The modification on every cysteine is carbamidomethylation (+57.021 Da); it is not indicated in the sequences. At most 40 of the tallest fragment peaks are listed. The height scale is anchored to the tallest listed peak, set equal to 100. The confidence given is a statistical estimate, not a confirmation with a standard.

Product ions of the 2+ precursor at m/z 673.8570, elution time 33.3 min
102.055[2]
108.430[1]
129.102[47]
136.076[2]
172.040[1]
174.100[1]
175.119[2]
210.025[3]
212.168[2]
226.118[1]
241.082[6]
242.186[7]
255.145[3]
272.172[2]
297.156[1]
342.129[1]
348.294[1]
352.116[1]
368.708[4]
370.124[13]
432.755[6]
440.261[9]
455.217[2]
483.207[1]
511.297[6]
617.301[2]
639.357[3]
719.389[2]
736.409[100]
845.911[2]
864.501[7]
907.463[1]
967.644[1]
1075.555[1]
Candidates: {"[-17.0265]-QEELKPQAPAPR": 0.99}
Chemical formula: C59H95N17O19; Mass error: +0.3 ppm; Share of listed intensity explained: 73%; Cleavages seen: 9 of 11; Precursor neutral mass: 1345.699 Da
Marked peaks: 175.12 (y1), 272.17 (y2), 440.26 (y4), 511.30 (y5), 639.36 (y6), 736.41 (y7), 368.71 (y7++), 864.50 (y8), 432.76 (y8++), 241.08 (b2), 370.12 (b3), 483.21 (b4), 255.15 (y2-NH3), 719.39 (y7-NH3), 352.12 (b3-H2O), 342.13 (a3), 455.22 (a4), 226.12 (PQ internal), 242.19 (LK internal), 297.16 (PQA internal), 102.06 (imm E)

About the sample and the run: Proteolytic enzyme: trypsin.